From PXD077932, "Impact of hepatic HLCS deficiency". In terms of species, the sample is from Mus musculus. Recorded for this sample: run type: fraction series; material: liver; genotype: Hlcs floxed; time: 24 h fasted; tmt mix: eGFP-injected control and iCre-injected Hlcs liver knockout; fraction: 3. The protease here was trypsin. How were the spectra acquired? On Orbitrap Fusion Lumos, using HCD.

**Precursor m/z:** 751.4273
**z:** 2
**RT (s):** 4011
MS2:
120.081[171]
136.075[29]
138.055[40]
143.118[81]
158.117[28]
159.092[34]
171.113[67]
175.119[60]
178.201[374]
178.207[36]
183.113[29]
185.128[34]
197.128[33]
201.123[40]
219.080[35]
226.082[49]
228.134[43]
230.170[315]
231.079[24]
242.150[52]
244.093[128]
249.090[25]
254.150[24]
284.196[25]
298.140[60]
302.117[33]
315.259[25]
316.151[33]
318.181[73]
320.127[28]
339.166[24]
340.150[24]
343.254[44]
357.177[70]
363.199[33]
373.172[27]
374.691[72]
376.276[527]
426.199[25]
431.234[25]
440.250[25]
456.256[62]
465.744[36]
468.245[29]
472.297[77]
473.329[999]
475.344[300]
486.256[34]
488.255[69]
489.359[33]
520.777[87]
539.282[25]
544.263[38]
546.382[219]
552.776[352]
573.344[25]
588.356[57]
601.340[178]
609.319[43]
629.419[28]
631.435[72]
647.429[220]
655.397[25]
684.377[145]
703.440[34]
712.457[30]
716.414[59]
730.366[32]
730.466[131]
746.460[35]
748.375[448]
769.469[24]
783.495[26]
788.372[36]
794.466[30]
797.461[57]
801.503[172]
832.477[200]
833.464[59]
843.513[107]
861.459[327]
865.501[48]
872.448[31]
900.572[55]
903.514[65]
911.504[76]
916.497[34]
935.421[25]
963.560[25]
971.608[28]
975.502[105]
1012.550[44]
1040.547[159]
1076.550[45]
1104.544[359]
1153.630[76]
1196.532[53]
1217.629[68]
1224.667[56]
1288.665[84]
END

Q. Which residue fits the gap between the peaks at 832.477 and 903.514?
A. A gap of 71.037 fits alanine (A), residue mass 71.037.

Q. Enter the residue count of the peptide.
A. Residues: 12.

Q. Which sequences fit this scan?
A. LGLDSLAPFDPK[TMT6plex]
Confidence: high, 99%

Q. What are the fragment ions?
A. 473.329 [y2] | 376.276 [y1] | 230.170 [whole tag] | 832.477 [y5] | 120.081 [F immonium] | 143.118 [a2] | 171.113 [b2] | 903.514 [y6] | 298.140 [internal-LDS-H2O] | 588.356 [y3] | 486.256 [b5] | 316.151 [internal-LDS] | 468.245 [b5-H2O] | 373.172 [internal-GLDS] | 284.196 [b3]

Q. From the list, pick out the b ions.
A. b2, b3 and b5.